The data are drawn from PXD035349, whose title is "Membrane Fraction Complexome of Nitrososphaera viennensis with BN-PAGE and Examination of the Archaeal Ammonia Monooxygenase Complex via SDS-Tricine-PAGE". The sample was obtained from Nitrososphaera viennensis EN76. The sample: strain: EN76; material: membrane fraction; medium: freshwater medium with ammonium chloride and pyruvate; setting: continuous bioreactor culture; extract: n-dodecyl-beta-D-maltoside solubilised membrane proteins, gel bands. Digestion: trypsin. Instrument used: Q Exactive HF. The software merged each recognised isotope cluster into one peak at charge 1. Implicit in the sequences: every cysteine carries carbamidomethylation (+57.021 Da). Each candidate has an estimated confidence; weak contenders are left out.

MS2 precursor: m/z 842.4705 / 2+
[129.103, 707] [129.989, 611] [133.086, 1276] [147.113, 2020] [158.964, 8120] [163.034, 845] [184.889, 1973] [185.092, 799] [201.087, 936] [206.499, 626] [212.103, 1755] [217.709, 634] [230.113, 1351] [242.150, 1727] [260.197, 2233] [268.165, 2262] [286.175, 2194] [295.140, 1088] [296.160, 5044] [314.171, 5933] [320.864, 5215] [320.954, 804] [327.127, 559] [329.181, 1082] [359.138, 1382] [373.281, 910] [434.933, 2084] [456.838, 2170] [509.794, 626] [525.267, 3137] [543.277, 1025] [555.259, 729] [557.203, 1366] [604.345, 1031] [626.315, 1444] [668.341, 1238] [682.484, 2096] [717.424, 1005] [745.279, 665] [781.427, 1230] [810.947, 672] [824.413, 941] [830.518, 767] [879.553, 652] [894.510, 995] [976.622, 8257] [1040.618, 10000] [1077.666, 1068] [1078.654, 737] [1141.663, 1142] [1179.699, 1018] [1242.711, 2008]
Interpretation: (ac)-ASIQTTPGGM(ox)PVLILK 0.98
Chemical formula: C75H130N18O23S
Bonds covered: 9 of 15
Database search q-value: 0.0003
From protein: Archaeal thermosome (ths5, A0A060HJE7)
Position in protein: 2-17
Species: Nitrososphaera viennensis
Neutral mass: 1682.926 Da
Peak identities:
[129.103, 707][y(1)-H2O+] [129.989, 611][?] [133.086, 1276][?] [147.113, 2020][y(1)+] [158.964, 8120][?] [163.034, 845][?] [184.889, 1973][?] [185.092, 799][?] [201.087, 936][b(2)+] [206.499, 626][?] [212.103, 1755][internal-PGG] [217.709, 634][?] [230.113, 1351][internal-QT] [242.150, 1727][internal-IQ] [260.197, 2233][y(2)+] [268.165, 2262][?] [286.175, 2194][a(3)+] [295.140, 1088][?] [296.160, 5044][b(3)-H2O+] [314.171, 5933][b(3)+] [320.864, 5215][?] [320.954, 804][?] [327.127, 559][?] [329.181, 1082][internal-SIQ] [359.138, 1382][internal-PGGM(ox)] [373.281, 910][y(3)+] [434.933, 2084][?] [456.838, 2170][?] [509.794, 626][?] [525.267, 3137][b(5)-H2O+] [543.277, 1025][b(5)+] [555.259, 729][internal-PGGM(ox)PV] [557.203, 1366][?] [604.345, 1031][?] [626.315, 1444][b(6)-H2O+] [668.341, 1238][?] [682.484, 2096][y(6)+] [717.424, 1005][?] [745.279, 665][?] [781.427, 1230][?] [810.947, 672][?] [824.413, 941][?] [830.518, 767][?] [879.553, 652][?] [894.510, 995][?] [976.622, 8257][y(10)-CH4SO+] [1040.618, 10000][y(10)+] [1077.666, 1068][y(11)-CH4SO+] [1078.654, 737][?] [1141.663, 1142][y(11)+] [1179.699, 1018][?] [1242.711, 2008][y(12)+]